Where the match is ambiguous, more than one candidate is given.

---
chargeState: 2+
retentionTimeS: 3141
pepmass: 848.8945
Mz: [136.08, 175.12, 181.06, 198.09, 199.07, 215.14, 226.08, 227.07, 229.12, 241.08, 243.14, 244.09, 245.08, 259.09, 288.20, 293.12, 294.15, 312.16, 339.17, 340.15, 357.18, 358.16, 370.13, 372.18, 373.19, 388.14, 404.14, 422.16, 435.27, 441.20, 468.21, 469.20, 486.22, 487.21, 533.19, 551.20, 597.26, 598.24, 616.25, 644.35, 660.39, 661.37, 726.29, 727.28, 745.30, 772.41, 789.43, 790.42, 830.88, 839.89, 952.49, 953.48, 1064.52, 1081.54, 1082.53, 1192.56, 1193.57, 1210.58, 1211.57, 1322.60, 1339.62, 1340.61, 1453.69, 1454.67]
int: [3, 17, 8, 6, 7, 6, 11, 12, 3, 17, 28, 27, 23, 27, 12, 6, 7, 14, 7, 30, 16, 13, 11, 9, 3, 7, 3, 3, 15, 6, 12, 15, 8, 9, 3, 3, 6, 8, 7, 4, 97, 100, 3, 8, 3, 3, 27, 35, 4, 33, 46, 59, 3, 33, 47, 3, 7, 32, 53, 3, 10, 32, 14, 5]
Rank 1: QDLEEEYEPQ[+0.9840]FLR, 0.99
Elemental formula: C75H109N17O28 | Precursor mass error: +6.9 ppm | From protein: Syncoilin (SYNC, Q9H7C4) | Protein's organism: Homo sapiens | Observed mass: 1695.774 Da | Residues whose order the peaks leave open: Q1-D2, P9-Q10
Peak identities:
y5 661.37
y7 953.48
y9 1211.57
y8 1082.53
y6 790.42
precursor-H2O^2 839.89
y10 1340.61
b3-NH3 340.15
internal LE 243.14
b2 244.09
internal EE 259.09
y1 175.12
internal EE-H2O 241.08
b3 357.18
b4-NH3 469.20
y3 435.27
y11 1453.69
internal DLE 358.16
b4-H2O 468.21
b2-NH3 227.07
y2 288.20
internal EEE-H2O 370.13
b2-H2O 226.08
internal LEE 372.18
internal DLEE 487.21
b4 486.22
b6-NH3 727.28
b5-NH3 598.24
internal EEE 388.14
b3-H2O 339.17
y9-H2O 1193.57
b5-H2O 597.26
internal EY 293.12
internal LE-CO 215.14
y5-NH3 644.35
y8-H2O 1064.52
y6-H2O 772.41
immonium Y 136.08
internal EEY 422.16
internal EEEY 551.20
y10-H2O 1322.60
b6-H2O 726.29
internal DL 229.12

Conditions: Derived from Homo sapiens. Proteins were subjected to digestion with trypsin. Fragmentation: HCD.